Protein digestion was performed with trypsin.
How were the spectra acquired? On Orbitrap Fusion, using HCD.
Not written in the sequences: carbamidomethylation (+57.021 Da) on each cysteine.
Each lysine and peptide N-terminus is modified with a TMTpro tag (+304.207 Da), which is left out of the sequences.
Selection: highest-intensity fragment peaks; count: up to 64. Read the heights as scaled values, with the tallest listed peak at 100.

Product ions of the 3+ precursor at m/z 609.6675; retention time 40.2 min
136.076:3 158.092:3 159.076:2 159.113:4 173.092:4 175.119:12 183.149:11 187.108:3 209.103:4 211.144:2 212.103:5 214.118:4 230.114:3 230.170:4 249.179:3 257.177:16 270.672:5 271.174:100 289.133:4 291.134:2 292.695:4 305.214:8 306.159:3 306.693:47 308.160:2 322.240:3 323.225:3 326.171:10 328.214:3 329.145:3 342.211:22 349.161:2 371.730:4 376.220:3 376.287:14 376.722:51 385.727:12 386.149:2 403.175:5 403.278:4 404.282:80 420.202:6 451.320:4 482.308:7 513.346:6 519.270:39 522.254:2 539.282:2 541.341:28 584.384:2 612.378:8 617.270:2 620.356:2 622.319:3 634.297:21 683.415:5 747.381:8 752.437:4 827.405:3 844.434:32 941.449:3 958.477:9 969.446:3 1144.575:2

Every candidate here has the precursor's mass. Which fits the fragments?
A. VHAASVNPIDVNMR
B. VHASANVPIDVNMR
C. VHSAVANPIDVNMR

Candidate A.

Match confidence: confident
Explained peaks: 175.119: y1 | 306.159: y2 | 420.202: y3 | 519.270: y4 | 634.297: y5 | 747.381: y6 | 844.434: y7 | 958.477: y8 | 1144.575: y10 | 404.282: b1 | 541.341: b2 | 271.174: b2^2+ | 612.378: b3 | 306.693: b3^2+ | 683.415: b4 | 342.211: b4^2+ | 385.727: b5^2+ | 158.092: y1-17 | 289.133: y2-17 | 403.175: y3-17 | 617.270: y5-17 | 827.405: y7-17 | 941.449: y8-17 | 752.437: b5-18 | 376.722: b5-18^2+ | 376.287: a1 | 513.346: a2 | 584.384: a3 | 159.076: internal-AS | 159.113: internal-SV-28 | 183.149: internal-PI-28 | 187.108: internal-SV | 209.103: internal-HA | 211.144: internal-PI | 212.103: internal-NP | 214.118: internal-VN | 230.114: internal-AAS | 326.171: internal-PID | 329.145: internal-DVN | 539.282: internal-PIDVN | 305.214: whole tag